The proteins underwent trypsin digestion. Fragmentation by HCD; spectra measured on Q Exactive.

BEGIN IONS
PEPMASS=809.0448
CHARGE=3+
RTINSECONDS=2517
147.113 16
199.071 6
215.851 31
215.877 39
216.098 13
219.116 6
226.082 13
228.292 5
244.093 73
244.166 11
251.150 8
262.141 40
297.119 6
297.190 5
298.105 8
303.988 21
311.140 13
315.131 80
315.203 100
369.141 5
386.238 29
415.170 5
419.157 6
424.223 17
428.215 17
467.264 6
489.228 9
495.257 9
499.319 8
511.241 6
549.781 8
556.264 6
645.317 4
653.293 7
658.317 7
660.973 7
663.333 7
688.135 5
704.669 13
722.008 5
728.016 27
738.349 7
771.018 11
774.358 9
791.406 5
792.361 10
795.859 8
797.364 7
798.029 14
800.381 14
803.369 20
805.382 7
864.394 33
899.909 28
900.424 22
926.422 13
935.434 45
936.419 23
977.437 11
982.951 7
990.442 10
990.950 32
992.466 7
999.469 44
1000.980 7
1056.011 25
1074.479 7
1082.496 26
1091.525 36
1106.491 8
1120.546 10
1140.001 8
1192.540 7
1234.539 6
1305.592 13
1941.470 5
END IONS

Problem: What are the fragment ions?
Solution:
| m/z | ion |
|---|---|
| 147.113 | y1 +K |
| 262.141 | y2 +D |
| 792.361 | y6 |
| 977.437 | y8 +GQ |
| 489.228 | y8++ |
| 1106.491 | y9 +E |
| 1234.539 | y10 +Q |
| 1305.592 | y11 +A |
| 653.293 | y11++ |
| 738.349 | y13++ +AV |
| 795.859 | y14++ +D |
| 864.394 | y15++ +H |
| 899.909 | y16++ +A |
| 935.434 | y17++ +A |
| 999.469 | y18++ +Q |
| 1056.011 | y19++ +I |
| 1091.525 | y20++ +A |
| 728.016 | y20+++ |
| 244.093 | b2 +NE |
| 315.131 | b3 +A |
| 428.215 | b4 +I |
| 556.264 | b5 +Q |
| 511.241 | b10++ |
| 1120.546 | b11 +V |
| 1082.496 | b20++ |
| 1140.001 | b21++ +D |
| 774.358 | y6-H2O |
| 926.422 | y17-H2O++ |
| 990.442 | y18-H2O++ |
| 990.950 | y18-NH3++ |
| 226.082 | b2-H2O |
| 297.119 | b3-H2O |
| 298.105 | b3-NH3 |
| 216.098 | a2 |
| 803.369 | p-NH3+++ |

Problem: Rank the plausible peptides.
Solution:
- NEAIQAAHDAVAQEGQC[+57.0215]RVDDK (0.99)